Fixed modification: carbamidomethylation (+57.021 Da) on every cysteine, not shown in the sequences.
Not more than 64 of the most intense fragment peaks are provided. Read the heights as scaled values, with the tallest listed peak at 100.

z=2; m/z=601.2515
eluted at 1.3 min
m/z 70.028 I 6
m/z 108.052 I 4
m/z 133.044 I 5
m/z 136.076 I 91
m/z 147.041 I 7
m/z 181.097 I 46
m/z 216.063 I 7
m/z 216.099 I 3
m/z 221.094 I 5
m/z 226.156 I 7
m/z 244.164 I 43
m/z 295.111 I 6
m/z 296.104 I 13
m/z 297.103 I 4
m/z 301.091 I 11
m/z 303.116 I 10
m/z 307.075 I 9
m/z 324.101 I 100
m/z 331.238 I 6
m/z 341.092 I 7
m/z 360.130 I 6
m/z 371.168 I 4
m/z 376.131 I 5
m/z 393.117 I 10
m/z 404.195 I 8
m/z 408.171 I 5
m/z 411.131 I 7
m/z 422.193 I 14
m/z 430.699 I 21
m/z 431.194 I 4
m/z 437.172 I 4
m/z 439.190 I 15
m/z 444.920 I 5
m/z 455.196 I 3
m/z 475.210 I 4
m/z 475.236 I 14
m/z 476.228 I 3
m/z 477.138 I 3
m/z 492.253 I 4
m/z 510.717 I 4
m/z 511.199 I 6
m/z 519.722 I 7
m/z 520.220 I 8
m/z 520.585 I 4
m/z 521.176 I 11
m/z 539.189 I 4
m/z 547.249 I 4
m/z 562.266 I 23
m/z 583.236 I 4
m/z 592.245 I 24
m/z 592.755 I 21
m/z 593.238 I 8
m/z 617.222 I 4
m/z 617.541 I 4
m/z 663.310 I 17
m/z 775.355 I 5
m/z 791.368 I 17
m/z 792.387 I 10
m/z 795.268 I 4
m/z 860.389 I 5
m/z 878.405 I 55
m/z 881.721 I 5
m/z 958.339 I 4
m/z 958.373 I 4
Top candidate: YCSQTSACPK [0.99]
Molecular formula: C48H76N14O18S2
Calculated monoisotopic mass: 1200.4903 Da
Error: -1.6 ppm
Bonds covered: 8 of 9
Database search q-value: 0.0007
Interpreted peaks: {"133.044": "Imm-C(cam)", "136.076": "Imm-Y", "216.099": "internal SQ", "226.156": "y2-H2O", "244.164": "y2", "296.104": "a2", "324.101": "b2", "393.117": "b3-H2O", "404.195": "y3", "411.131": "b3", "430.699": "y8-H2O++", "431.194": "y8-NH3++", "475.236": "y4", "510.717": "y9-H2O++", "511.199": "y9-NH3++", "519.722": "y9++", "520.220": "y9++ iso1", "521.176": "b4-H2O", "539.189": "b4", "562.266": "y5", "592.245": "parent-H2O++", "663.310": "y6", "791.368": "y7", "860.389": "y8-H2O", "878.405": "y8", "958.339": "b8"}

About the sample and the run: The digestion used trypsin. These are CID spectra.